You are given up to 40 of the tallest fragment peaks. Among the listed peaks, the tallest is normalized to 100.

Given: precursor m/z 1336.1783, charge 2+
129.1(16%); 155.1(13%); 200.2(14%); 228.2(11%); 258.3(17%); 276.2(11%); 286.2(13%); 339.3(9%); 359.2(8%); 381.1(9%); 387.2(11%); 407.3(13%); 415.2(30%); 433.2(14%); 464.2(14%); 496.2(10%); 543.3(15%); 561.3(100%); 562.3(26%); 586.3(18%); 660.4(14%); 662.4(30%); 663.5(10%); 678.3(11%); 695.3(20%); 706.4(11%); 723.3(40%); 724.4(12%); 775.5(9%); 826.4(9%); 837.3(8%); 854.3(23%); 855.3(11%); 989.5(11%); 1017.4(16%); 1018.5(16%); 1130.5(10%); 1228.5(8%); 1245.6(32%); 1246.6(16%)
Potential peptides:
- NIDNEHMYLDPIKVTLLTPGMEK (confidence 99%)
Modifications: none; Elemental formula: C118H191N29O37S2; Monoisotopic mass: 2670.3397 Da; Matched intensity: 77%; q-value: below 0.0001; Taxon: Escherichia coli; Precursor neutral mass: 2670.342 Da; Order taken from the database: N1-I2, D3-E5, P11-V14, T15-L16, E22-K23
Peaks accounted for: y1-H2O at 129.1 | a2 at 200.2 | b2 at 228.2 | y2-H2O at 258.3 | y2 at 276.2 | y3 at 407.3 | y4 at 464.2 | y5-H2O at 543.3 | y5 at 561.3 | y5 isotope at 562.3 | b5 at 586.3 | y6 at 662.4 | y6 isotope at 663.5 | a6 at 695.3 | b6-NH3 at 706.4 | b6 at 723.3 | b6 isotope at 724.4 | y7 at 775.5 | a7 at 826.4 | b7-NH3 at 837.3 | b7 at 854.3 | b7 isotope at 855.3 | y9 at 989.5 | b8 at 1017.4 | b9 at 1130.5 | b10-NH3 at 1228.5 | b10 at 1245.6 | b10 isotope at 1246.6

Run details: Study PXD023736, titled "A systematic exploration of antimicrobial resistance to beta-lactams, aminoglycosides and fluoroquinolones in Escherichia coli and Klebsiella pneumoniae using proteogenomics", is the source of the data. The sample was obtained from Escherichia coli. Clinical Escherichia coli and Klebsiella pneumoniae isolates were profiled by whole genome sequencing, broth microdilution susceptibility testing and shotgun proteomics to see which antimicrobial resistance proteins can be detected by LC-MS/MS and explain resistance to beta-lactams, aminoglycosides and fluoroquinolones. Protein abundances, including porins, were compared between resistant and susceptible isolates. The sample: material: cell pellet; medium: Mueller-Hinton II broth; time: overnight culture. The peptides come from proteins digested with trypsin. These are HCD spectra acquired on Orbitrap Fusion Lumos. Fragment tolerance: 0.5 m/z.